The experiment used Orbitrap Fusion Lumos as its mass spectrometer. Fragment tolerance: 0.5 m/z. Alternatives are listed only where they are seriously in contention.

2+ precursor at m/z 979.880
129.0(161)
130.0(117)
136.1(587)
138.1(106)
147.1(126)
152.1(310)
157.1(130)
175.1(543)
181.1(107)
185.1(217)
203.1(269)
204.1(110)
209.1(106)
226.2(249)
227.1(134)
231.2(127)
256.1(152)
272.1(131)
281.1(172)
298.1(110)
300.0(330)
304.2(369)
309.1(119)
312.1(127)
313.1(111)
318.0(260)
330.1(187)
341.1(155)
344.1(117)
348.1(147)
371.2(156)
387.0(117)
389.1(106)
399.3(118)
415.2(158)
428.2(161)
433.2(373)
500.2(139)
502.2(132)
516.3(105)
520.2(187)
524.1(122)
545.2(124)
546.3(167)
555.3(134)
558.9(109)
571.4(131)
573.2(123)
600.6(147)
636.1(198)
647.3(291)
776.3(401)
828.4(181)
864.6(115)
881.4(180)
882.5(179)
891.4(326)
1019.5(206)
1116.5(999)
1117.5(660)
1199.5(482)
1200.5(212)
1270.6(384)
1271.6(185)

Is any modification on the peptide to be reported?
Yes. What should be reported: phosphorylation on T8.

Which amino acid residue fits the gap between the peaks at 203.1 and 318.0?
Measured gap 114.9 versus residue mass 115.0: a match to aspartate (D).

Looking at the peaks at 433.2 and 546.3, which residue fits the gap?
The residue matching the gap of 113.1 is leucine or isoleucine (L/I), residue mass 113.1.

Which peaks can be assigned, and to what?
y1-H2O 157.1, y1 or a2 175.1, b2-H2O 185.1, b2 203.1, b3-H2O 300.0, y2 304.2, b3 318.0, y3-H2O or b4-H2O 415.2, y3 433.2, b5-H2O 502.2, b5 520.2, y4 546.3, y9²⁺ 558.9, b6-H2O 573.2, y5 647.3, y6 776.3, y7 891.4, y8 1019.5, y9 1116.5, y9+i 1117.5, y10-H3PO4 1199.5, y10-H3PO4+i 1200.5, y11-H3PO4 1270.6, y11-H3PO4+i 1271.6

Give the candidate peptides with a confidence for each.
DSDDSAAT[Phospho]PQDETIEER 98%

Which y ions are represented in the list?
y2, y3, y4, y5, y6, y7, y8 and y9.